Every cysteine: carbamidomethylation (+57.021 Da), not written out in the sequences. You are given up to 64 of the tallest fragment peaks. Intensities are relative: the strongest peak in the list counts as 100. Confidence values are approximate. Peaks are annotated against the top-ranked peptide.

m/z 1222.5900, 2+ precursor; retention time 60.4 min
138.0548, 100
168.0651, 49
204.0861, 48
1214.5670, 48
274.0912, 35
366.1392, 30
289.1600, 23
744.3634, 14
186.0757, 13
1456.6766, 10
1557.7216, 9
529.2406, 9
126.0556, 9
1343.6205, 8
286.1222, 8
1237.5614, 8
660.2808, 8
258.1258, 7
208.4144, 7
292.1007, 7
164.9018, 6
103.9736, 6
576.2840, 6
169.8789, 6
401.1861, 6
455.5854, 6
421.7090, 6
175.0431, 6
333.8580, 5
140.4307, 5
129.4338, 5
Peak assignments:
258.1258: a2+
286.1222: b2+
289.1600: y2+
529.2406: b4+
660.2808: b5+
744.3634: y7+
1214.5670: y11+
1343.6205: y12+
1456.6766: b12+
Proposed peptide: (+26)-VCKDMNLTLEPEIMPAATDNR, less likely
Neutral mass: 2443.165 Da

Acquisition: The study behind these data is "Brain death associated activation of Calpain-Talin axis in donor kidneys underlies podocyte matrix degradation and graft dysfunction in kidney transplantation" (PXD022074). The origin of the sample is Homo sapiens. Sample conditions: run type: fraction series; material: kidney cortex biopsy, pooled; fraction: gel slice 15. Proteins were digested with trypsin. Instrument for these spectra: Q Exactive HF.